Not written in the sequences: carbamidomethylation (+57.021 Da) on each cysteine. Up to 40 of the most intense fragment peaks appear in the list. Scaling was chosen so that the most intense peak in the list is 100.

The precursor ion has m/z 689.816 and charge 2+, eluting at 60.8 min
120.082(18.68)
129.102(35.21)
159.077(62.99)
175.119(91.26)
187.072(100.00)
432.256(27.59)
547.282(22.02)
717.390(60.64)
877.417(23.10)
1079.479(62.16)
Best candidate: DALSDCGLDVSAR
P(correct): 99%
Not ruled out: none close
Mods: only the fixed ones | Elemental formula: C54H91N17O23S | Cleavages seen: 7 of 12 | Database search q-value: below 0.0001 | Order not fixed by the main ion series: D1-A2, S4-D5, G7-L8, V10-A12
Matched peaks: 159.077 a2, 175.119 y1, 187.072 b2, 432.256 y4, 547.282 y5, 717.390 y7, 877.417 y8, 1079.479 y10

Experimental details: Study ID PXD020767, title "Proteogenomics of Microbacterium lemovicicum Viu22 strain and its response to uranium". The sample was taken from Microbacterium sp. LEw-1055. Experimental condition: strain: Viu22. Proteolytic enzyme: trypsin. Spectra were acquired on Q Exactive HF.